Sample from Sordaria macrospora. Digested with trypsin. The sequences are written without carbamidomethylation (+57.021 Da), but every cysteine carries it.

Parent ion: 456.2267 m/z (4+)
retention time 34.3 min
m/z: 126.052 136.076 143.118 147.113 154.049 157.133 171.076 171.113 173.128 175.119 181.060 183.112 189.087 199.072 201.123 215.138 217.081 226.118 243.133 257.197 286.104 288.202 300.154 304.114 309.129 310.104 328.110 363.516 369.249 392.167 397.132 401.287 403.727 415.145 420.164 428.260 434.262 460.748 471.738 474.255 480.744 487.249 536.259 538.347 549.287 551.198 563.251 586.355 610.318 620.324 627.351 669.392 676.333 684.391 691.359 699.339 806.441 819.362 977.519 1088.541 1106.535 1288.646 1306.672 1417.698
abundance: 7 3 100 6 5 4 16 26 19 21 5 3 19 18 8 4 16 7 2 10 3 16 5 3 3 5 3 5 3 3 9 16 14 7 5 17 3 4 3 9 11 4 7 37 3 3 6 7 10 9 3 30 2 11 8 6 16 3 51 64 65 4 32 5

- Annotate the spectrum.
  * 175.119 = y1
* 288.202 = y2
* 401.287 = y3
* 538.347 = y4
* 669.392 = y5
* 806.441 = y6
* 403.727 = y6++
* 460.748 = y7++
* 977.519 = y8
* 1106.535 = y9
* 610.318 = y10++
* 1306.672 = y11
* 171.113 = b2
* 300.154 = b3
* 480.744 = y8-NH3++
* 1088.541 = y9-H2O
* 1288.646 = y11-H2O
* 1417.698 = y12-H2O
* 143.118 = a2
* 173.128 = internal-SI-CO
* 183.112 = internal-SI-H2O
* 189.087 = internal-ES-CO
* 199.072 = internal-ES-H2O
* 201.123 = internal-SI
* 215.138 = internal-LE-CO
* 217.081 = internal-ES
* 243.133 = internal-LE
* 286.104 = internal-SES-H2O
* 304.114 = internal-SES
* 309.129 = internal-GNH

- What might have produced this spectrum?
  1. GLESESIEGNHMHILR (confidence 99%)

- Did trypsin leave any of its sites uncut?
  There are none.